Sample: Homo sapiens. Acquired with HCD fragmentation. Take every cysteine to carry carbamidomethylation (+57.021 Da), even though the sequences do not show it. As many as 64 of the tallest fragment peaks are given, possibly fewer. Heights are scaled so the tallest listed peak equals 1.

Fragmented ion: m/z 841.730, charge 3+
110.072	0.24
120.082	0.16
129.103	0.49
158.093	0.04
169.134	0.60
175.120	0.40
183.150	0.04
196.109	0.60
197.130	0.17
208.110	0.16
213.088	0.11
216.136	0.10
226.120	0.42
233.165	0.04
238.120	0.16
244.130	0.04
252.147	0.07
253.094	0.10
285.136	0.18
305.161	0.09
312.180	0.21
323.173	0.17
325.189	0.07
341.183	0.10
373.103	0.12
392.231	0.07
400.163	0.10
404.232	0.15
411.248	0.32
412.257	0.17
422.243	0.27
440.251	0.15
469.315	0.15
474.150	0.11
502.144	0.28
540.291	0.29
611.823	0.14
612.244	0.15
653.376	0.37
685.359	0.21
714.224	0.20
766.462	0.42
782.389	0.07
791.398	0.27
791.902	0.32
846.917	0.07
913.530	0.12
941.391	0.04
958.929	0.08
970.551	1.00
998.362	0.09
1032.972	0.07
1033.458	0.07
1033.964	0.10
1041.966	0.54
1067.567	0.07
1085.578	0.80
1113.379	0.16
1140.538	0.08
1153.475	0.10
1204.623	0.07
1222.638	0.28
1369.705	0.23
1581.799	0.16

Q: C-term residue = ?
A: R = arginine.

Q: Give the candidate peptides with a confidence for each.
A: KPVPCACEPDFHDGFLLEVHR - 90%

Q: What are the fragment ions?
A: 970.551 (y8), 1085.578 (y9), 169.134 (int PV-CO), 766.462 (y6), 175.120 (y1), 653.376 (y5), 791.902 (y13 2+ 13C), 411.248 (y3), 540.291 (y4), 1222.638 (y10), 791.398 (y13 2+), 110.072 (imm H), 1369.705 (y11), 685.359 (y11 2+), 312.180 (y2), 285.136 (int FH), 197.130 (int PV), 120.082 (imm F), 1581.799 (y13), 612.244 (int PDFHD), 611.823 (y10 2+), 913.530 (y7), 213.088 (int PD), 400.163 (int DFH), 253.094 (int HD), 1067.567 (y9-H2O), 782.389 (y13-H2O 2+), 846.917 (y14-H2O 2+), 1204.623 (y10-H2O), 158.093 (y1-NH3)

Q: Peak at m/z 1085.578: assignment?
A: It is y9 at m/z 1085.578: the last 9 residues (DGFLLEVHR), charge 1+.

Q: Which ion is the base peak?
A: The peak at m/z 970.551 is y8: the last 8 residues (GFLLEVHR), charge 1+.

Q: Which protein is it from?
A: Centrosomal protein of 76 kDa (CEP76, Q8TAP6), residues 150 to 170.

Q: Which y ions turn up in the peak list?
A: y1, y2, y3, y4, y5, y6, y7, y8, y9, y10, y11 and y13.